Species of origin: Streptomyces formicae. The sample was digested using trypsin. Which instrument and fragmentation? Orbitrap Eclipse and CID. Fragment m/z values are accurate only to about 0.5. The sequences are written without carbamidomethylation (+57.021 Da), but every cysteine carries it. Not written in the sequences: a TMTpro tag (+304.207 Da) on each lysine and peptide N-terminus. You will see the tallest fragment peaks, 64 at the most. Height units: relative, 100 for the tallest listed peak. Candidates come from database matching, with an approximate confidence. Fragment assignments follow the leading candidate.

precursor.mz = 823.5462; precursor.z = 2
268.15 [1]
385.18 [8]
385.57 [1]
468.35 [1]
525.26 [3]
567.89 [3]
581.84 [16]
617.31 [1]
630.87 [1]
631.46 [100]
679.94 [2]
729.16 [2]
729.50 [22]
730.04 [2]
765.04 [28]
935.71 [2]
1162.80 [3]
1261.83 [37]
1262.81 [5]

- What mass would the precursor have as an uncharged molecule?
  First m/z − 1.00728, then × 2: 1645.078 Da.

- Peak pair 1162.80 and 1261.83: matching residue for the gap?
  The gap equals 99.03 and corresponds to valine (V), which has a residue mass of 99.07.

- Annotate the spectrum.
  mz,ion
385.18,y4
935.71,b3 +KVV
1162.80,b5 +NI
581.84,b5(2+)
1261.83,b6 +V
631.46,b6(2+)
679.94,b7(2+) +P
729.50,b8(2+) +V
765.04,b9(2+) +A
1262.81,b6+i

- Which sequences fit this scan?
  KVVNIVPVAV
Confidence: firm
Close rivals: none close

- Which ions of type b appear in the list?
  b3, b5, b6, b7, b8 and b9.